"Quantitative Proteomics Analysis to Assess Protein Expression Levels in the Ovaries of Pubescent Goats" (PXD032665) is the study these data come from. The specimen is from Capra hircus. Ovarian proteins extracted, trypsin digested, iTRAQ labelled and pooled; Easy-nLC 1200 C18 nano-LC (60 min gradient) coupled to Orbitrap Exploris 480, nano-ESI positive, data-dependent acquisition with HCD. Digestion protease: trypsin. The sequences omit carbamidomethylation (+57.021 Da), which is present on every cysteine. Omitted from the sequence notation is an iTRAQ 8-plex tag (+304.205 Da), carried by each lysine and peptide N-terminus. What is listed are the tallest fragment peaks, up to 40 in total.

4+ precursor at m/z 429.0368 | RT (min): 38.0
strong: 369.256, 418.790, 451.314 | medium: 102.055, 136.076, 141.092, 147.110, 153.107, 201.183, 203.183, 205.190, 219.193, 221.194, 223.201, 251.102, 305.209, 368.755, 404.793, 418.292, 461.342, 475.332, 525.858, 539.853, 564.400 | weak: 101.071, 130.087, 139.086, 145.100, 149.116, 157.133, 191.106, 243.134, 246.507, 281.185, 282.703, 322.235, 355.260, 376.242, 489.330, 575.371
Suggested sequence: KVLEALK, probability 98%
Theoretical neutral mass: 1712.1328 Da
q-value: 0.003
Stretches of unproven order: none
Assignments:
- E immonium, 102.055
- int LE, 243.134
- y2++, 282.703
- cleaved tag, 305.209
- b1++, 369.256
- b2++, 418.790
- y1, 451.314
- b3++, 475.332
- b4++, 539.853
- y2, 564.400
- b5++, 575.371